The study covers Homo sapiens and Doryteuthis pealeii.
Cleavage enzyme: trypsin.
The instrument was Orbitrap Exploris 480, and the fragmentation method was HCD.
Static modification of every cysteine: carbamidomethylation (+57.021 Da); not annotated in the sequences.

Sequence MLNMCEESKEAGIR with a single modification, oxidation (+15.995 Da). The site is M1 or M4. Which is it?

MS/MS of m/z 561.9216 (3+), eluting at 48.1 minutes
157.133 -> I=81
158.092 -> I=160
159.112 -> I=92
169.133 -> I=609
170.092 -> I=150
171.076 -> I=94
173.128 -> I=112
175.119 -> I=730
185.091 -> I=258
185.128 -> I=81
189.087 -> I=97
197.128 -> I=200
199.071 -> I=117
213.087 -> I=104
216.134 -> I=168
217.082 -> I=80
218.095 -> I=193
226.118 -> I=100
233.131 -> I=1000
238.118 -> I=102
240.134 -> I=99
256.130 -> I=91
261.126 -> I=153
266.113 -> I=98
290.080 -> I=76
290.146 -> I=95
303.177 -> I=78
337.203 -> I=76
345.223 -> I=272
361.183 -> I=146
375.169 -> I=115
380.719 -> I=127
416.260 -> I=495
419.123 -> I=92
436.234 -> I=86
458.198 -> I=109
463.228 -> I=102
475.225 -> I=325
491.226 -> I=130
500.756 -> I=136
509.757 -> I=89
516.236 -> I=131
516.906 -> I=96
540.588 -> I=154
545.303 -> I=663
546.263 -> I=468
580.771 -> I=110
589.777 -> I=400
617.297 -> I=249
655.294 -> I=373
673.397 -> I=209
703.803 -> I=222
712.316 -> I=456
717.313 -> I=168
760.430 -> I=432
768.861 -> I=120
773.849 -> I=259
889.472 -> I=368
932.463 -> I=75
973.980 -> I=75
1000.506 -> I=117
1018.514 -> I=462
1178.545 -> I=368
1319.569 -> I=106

The ions b2 at 261.126, y11^2 at 655.294 and y12^2 at 712.316 fit M1 and not M4. The site is M1, and the peptide is written M(+15.99)LNMCEESKEAGIR.

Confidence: confident, 99%
Peak labels: 233.131: a2 | 175.119: y1 | 545.303: y5 | 416.260: y4 | 1018.514: y9 | 712.316: y12^2 | 760.430: y7 | 589.777: y10^2 | 655.294: y11^2 | 889.472: y8 | 1178.545: y10 | 345.223: y3 | 703.803: y12-NH3^2 | 673.397: y6 | 197.128: b2-CH4SO | 216.134: int. SK | 158.092: y1-NH3 | 540.588: precursor-CH4SO^3 | 261.126: b2 | 500.756: y9-H2O^2 | 380.719: y7^2 | 768.861: y13^2 | 199.071: int. ES-H2O | 1000.506: y9-H2O | 375.169: b3 | 580.771: y10-H2O^2 | 189.087: int. ES-CO | 419.123: int. CEE | 509.757: y9^2 | 436.234: y8-H2O^2 | 217.082: int. ES | 290.080: int. CE | 337.203: y6^2